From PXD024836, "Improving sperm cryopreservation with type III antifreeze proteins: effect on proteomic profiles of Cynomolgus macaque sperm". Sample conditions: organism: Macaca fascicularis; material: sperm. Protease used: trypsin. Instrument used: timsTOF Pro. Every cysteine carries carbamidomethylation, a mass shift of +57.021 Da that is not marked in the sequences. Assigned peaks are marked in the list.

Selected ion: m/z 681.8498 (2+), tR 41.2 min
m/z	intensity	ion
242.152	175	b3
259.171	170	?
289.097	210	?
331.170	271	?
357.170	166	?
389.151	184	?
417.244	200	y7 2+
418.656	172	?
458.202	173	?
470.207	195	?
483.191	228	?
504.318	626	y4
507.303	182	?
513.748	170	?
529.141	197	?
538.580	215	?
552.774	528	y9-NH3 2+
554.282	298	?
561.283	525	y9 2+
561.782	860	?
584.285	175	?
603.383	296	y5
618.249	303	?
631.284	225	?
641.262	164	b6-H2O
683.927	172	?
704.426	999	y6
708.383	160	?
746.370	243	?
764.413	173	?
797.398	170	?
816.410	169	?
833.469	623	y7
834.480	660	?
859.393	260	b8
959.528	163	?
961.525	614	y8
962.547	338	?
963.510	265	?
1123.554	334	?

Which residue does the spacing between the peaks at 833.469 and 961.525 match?
The separation is 128.056, consistent with glutamine (Q) at residue mass 128.059.

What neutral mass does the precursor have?
With 1.00728 as the proton mass, (m/z − 1.00728) × 2 = 1361.685 Da.

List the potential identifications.
1. GALCQETVLMIK - 99%

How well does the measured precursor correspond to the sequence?
Referenced to the computed m/z of 681.8596, the error is -14.4 ppm.

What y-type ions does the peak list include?
y4, y5, y6, y7, y8 and y9.

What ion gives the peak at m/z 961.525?
The annotation at m/z 961.525 is y8, which stands for the last 8 residues (QETVLMIK), charge 1+.

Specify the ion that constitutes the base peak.
mz=704.426; ion=y6; description=the last 6 residues (TVLMIK), charge 1+